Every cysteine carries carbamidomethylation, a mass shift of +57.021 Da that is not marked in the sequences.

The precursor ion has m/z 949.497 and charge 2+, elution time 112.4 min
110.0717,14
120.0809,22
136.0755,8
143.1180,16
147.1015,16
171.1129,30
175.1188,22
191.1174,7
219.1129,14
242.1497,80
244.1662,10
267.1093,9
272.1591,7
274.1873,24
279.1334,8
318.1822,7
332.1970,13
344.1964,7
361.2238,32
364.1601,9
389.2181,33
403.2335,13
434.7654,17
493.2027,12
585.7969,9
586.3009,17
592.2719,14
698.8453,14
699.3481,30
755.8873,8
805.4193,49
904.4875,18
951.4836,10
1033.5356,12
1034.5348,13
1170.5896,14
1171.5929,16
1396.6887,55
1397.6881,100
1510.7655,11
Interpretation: AVAFLPEHEVPSFAEVR [confident]
Chemical formula: C88H132N22O25 | Intensity explained: 70% | Backbone bonds with an ion: 11 of 16 | Residues whose order the peaks leave open: A1-V2, P6-E7, P11-A14
Interpreted peaks: H immonium (110.0717); F immonium (120.0809); a(2) (143.1180); b(2) (171.1129); y(1) (175.1188); int. AF-28 (191.1174); int. AF (219.1129); b(3) (242.1497); int. EH (267.1093); y(2) (274.1873); int. VAF (318.1822); int. AFL (332.1970); a(4) (361.2238); int. PEH (364.1601); b(4) (389.2181); y(3) (403.2335); int. PEHE (493.2027); y(10)^2 (585.7969); int. PEHEV (592.2719); y(12)^2 (698.8453); y(7) (805.4193); y(8) (904.4875); y(9) (1033.5356); y(9) isotope (1034.5348); y(10) (1170.5896); y(10) isotope (1171.5929); y(12) (1396.6887)

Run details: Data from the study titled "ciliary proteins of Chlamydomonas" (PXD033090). This one is from Chlamydomonas reinhardtii. Conditions of this sample: strain: 21gr (CC-1690, mt+); genotype: wild type; material: cilia. Protease used: trypsin. Tandem mass spectra were obtained on Q Exactive HF by means of HCD fragmentation.